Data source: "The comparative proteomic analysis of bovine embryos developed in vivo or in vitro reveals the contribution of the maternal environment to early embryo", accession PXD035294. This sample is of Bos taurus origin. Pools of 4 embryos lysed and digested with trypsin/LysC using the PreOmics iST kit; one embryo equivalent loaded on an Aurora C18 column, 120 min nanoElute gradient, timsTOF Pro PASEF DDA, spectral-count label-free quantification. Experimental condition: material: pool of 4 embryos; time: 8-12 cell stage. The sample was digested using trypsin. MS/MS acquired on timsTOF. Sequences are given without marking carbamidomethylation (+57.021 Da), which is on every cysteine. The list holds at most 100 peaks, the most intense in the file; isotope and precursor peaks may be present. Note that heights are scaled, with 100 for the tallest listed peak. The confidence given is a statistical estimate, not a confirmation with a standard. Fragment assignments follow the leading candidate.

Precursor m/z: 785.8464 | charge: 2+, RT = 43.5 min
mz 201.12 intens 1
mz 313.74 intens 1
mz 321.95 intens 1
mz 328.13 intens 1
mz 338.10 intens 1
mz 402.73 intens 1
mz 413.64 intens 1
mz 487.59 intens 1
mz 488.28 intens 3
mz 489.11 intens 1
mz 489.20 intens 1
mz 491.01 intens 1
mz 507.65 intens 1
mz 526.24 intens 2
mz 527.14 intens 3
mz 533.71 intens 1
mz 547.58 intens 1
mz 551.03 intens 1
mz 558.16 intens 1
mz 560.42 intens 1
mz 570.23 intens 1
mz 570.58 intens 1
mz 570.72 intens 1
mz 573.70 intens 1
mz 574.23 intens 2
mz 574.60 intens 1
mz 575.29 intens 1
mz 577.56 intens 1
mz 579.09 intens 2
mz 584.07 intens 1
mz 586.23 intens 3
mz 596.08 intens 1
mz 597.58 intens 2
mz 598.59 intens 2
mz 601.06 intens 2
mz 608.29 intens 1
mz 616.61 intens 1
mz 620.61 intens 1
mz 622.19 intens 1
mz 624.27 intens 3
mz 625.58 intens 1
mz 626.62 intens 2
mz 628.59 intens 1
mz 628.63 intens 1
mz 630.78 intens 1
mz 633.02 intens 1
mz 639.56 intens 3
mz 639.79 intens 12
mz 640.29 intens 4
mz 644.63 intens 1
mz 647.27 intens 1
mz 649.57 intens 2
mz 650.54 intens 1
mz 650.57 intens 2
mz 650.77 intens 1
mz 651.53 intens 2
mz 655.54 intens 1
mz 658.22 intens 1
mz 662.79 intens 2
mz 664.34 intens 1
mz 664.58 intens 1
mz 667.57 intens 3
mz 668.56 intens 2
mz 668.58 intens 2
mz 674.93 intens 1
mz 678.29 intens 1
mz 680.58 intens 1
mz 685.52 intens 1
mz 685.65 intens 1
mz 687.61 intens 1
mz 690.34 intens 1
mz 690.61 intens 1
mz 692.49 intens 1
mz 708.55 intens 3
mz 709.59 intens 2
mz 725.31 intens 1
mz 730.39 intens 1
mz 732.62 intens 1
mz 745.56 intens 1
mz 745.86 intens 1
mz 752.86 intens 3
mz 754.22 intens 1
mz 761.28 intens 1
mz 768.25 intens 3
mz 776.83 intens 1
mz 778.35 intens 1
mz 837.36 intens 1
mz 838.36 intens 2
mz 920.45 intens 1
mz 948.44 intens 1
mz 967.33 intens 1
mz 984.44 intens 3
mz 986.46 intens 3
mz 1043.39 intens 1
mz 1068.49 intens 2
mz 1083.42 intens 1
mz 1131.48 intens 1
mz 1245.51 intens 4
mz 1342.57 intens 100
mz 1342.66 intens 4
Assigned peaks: 1342.57: y(13) | 1245.51: y(12) | 984.44: y(10) | 488.28: y(6) | 662.79: y(13)-H2O 2+ | 776.83: precursor-H2O 2+ | 1083.42: b(9) | 920.45: y(10)-CH4SO | 201.12: a(2) | 690.34: y(8) | 837.36: y(9) | 1131.48: y(11) | 570.23: b(5)-NH3
Best hit: DIPNM[+15.9949]FM[+15.9949]DSAGGVGK
ID confidence: firm
Close rivals: none in contention
Calculated monoisotopic mass: 1569.6803 Da; Mass error: -1.3 ppm; Source protein: Erlin-2 (ERLIN2, Q1RMU4); Protein's organism: Bos taurus